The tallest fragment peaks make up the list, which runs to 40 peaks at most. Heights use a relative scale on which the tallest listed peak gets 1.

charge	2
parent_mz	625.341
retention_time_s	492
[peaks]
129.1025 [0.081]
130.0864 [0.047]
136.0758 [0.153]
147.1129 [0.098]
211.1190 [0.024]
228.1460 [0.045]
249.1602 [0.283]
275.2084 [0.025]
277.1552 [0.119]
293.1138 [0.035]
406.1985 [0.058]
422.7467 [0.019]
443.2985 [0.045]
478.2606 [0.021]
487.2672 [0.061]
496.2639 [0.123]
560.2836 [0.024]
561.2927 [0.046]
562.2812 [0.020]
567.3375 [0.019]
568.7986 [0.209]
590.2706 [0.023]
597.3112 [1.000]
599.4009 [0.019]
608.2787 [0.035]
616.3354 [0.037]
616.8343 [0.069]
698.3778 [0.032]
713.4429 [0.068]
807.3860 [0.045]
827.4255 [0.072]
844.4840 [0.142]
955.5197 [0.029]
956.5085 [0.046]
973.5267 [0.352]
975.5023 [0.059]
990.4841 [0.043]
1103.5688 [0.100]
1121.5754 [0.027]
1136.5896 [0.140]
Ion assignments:
y1-H2O	129.1025
y1-NH3	130.0864
immonium Y	136.0758
y1	147.1129
a2	249.1602
y2	275.2084
b2	277.1552
internal YE	293.1138
b3	406.1985
y7(2+)	422.7467
y4	443.2985
y8-H2O(2+)	478.2606
y8(2+)	487.2672
y9-NH3(2+)	560.2836
y9(2+)	568.7986
y5	599.4009
parent-H2O(2+)	616.3354
y6	713.4429
b6	807.3860
y7	844.4840
y8-H2O	955.5197
y8-NH3	956.5085
y8	973.5267
b9	1103.5688
y9	1136.5896
Likeliest peptide: IYEMNRPAKK (0.99)
Calculated mass: 1248.6649 Da | Protein match: DNA-binding protein MMP0157 (MMP0157, Q6M0W1) | Position in protein: 103-112 | Taxon: Methanococcus maripaludis

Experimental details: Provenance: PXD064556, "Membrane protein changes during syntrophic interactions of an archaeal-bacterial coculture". The study covers Nitratidesulfovibrio vulgaris str. Hildenborough and Methanococcus maripaludis S2. The sample: treatment: monoculture; material: whole cells; medium: CCMA medium, anaerobic, 37 °C; time: stationary phase. Digestion of the proteins employed trypsin. The peptide ions were fragmented by HCD; the mass spectrometer was Orbitrap Exploris 480.